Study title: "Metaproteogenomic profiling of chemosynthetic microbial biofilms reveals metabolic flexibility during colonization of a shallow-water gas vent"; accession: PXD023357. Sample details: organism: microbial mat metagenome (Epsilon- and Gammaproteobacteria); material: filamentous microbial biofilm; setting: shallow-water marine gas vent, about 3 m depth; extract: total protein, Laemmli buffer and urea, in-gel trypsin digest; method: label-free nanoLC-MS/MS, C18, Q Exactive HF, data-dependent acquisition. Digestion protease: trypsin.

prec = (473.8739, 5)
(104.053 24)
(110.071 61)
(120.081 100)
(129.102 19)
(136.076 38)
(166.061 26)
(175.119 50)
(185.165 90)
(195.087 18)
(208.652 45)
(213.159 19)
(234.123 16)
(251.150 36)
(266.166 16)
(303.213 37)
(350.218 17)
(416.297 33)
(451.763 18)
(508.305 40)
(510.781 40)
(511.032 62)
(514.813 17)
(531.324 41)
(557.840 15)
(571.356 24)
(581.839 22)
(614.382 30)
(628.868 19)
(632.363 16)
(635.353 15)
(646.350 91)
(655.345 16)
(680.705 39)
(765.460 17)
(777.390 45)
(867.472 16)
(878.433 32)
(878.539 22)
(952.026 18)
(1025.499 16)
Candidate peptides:
1. LVIHGLVERPLIFTMDDLKR: high, 99%
Mods: none
Precursor error: -0.9 ppm
Intensity explained: 66%
Peak annotations:
(104.053 24) M immonium
(110.071 61) H immonium
(120.081 100) F immonium
(129.102 19) ?
(136.076 38) ?
(166.061 26) ?
(175.119 50) y1
(185.165 90) a2
(195.087 18) int HG
(208.652 45) y3 2+
(213.159 19) b2
(234.123 16) ?
(251.150 36) int IH
(266.166 16) y4 2+
(303.213 37) y2
(350.218 17) int VIH
(416.297 33) y3
(451.763 18) ?
(508.305 40) ?
(510.781 40) ?
(511.032 62) ?
(514.813 17) ?
(531.324 41) y4
(557.840 15) b10 2+
(571.356 24) ?
(581.839 22) ?
(614.382 30) b11 2+
(628.868 19) ?
(632.363 16) ?
(635.353 15) ?
(646.350 91) y5
(655.345 16) ?
(680.705 39) y17 3+
(765.460 17) ?
(777.390 45) y6
(867.472 16) ?
(878.433 32) y7
(878.539 22) ?
(952.026 18) y16 2+
(1025.499 16) y8